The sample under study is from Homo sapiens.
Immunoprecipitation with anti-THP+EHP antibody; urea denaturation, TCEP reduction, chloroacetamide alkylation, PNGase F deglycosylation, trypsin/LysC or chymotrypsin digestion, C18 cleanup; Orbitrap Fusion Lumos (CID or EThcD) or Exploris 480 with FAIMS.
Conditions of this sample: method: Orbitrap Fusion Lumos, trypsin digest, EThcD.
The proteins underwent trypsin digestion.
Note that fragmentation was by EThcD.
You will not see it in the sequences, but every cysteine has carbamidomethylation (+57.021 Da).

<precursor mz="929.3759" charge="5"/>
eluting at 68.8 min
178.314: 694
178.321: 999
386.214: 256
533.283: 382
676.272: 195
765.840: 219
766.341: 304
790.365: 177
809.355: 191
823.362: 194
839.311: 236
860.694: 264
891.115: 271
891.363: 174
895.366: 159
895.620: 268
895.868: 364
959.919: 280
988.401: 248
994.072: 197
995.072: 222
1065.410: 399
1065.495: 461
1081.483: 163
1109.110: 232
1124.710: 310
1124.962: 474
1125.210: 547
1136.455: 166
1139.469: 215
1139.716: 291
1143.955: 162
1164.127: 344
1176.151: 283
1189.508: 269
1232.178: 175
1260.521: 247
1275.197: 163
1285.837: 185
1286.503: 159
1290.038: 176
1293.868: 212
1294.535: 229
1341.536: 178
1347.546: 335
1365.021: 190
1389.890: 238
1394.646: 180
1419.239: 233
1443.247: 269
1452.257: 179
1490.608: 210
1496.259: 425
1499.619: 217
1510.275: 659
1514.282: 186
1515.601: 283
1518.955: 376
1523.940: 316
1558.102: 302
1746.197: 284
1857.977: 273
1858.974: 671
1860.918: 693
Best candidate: RPDFCPFQCPAHSHYELCGDSCPGSCPSLSAPEGCESACR (confidence 90%)
Modified residues: only the fixed ones | Theoretical neutral mass: 4641.8382 Da | Precursor mass error: +1.1 ppm | Source protein: IgGFc-binding protein (FCGBP, Q9Y6R7)
Annotation: 839.31 = y7, 1065.41 = y9 +PE, 1136.46 = y10 +A, 1496.26 = y39+++, 988.40 = b25+++, 386.21 = c3 +RPD, 533.28 = c4 +F, 790.37 = c6 +CP, 1065.50 = c8 +FQ, 765.84 = c12++, 809.36 = c13++ +S, 1290.04 = c21++, 1490.61 = c25++, 994.07 = c25+++, 1389.89 = c36+++, 766.34 = c12++ iso1